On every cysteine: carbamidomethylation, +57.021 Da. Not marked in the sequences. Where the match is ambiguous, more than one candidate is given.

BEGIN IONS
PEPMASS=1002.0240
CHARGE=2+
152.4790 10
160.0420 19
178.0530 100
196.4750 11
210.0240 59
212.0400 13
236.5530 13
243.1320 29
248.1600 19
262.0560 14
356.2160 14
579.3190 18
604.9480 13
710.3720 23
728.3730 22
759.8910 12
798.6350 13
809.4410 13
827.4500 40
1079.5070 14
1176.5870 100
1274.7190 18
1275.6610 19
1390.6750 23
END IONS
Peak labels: b2 243.1320, y2 248.1600, b3 356.2160, y5 579.3190, b6-H2O 710.3720, b6 728.3730, y14(2+) 759.8910, b7-H2O 809.4410, b7 827.4500, y11 1176.5870, y12 1275.6610, y13 1390.6750
Interpretation: ELLEKDVPEGNSLSMITK
Chance of being right: 90%
Next best: none close
Mods: none; Molecular formula: C86H147N21O31S; Calculated monoisotopic mass: 2002.0293 Da; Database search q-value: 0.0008; Neutral mass: 2002.033 Da

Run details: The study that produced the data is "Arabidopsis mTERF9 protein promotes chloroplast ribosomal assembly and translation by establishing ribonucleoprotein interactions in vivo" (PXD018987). Sample species: Arabidopsis thaliana. The proteins underwent trypsin digestion. Note that the instrument was Q Exactive.